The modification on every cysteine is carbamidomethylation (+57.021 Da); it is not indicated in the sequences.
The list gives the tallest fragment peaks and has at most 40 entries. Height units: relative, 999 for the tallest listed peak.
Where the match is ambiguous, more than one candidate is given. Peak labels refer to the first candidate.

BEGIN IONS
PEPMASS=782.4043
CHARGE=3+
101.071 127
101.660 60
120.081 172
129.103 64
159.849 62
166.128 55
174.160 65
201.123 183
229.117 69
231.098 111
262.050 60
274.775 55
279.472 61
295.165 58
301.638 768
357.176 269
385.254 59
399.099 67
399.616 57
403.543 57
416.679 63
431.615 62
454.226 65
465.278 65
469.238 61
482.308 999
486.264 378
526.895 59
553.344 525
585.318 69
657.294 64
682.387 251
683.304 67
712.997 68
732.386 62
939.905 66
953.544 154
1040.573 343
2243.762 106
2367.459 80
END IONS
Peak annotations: 385.25 = y3 +PLR | 482.31 = y4 +P | 553.34 = y5 +A | 682.39 = y6 +E | 953.54 = y9 +GIT | 1040.57 = y10 +S | 486.26 = b5 | 585.32 = b6 +V | 732.39 = b7 +F | 465.28 = y4-NH3 | 201.12 = int VT | 231.10 = int TE | 120.08 = immonium F
Leading candidate: LGVTDVFSDGSNLSGITEAPPLR
Match probability: 90%
Modifications: none
Chemical formula: C102H165N27O36
Calculated monoisotopic mass: 2344.1911 Da
Matched intensity: 55%
Bond coverage: 9 of 22
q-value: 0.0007
Stretches of unproven order: L1-D5, S8-L13, G15-T17, P21-R23

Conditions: Species sampled: Xenopus laevis. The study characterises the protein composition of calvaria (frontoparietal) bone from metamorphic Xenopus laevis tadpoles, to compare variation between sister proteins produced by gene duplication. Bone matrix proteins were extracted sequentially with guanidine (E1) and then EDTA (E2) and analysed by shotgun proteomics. The sample: material: calvaria bone (frontoparietal); time: stage NF60 (metamorphic tadpole). Proteins were cut into peptides with trypsin. Which instrument? Q Exactive HF-X. The peak lists were processed by MaxQuant, which moves fragments of known charge to their 1+ m/z.